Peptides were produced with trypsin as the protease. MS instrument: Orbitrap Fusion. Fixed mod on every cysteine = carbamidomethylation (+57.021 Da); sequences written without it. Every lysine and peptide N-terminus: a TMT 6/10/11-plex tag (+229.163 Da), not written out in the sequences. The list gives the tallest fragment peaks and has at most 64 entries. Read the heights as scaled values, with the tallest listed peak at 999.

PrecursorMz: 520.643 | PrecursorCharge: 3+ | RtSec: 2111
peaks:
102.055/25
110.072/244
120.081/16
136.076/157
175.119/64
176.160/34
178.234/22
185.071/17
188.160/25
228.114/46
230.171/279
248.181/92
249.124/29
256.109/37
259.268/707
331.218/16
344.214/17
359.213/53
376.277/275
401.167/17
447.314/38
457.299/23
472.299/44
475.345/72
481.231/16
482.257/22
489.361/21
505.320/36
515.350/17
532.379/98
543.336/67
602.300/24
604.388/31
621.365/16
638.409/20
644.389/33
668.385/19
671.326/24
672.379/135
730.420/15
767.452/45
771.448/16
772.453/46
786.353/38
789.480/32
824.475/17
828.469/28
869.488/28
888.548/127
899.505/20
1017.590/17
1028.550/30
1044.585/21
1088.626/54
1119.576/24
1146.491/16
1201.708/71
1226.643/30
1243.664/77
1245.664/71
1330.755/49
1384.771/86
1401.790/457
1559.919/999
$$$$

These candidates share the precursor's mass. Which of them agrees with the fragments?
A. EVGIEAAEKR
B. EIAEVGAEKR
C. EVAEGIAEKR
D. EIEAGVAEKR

B, which is EIAEVGAEKR. How many b and y ions match? 8 for A, 15 for B, 8 for C and 12 for D.

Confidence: confident, 99%
Fragment annotation:
mz,ion
175.119,y1
532.379,y2
789.480,y5
888.548,y6
1017.590,y7
1088.626,y8
1201.708,y9
359.213,b1
472.299,b2
543.336,b3
672.379,b4
771.448,b5
828.469,b6
899.505,b7
1028.550,b8
515.350,y2-NH3
644.389,y3-NH3
772.453,y5-NH3
1559.919,precursor
102.055,immonium E
230.171,tag ion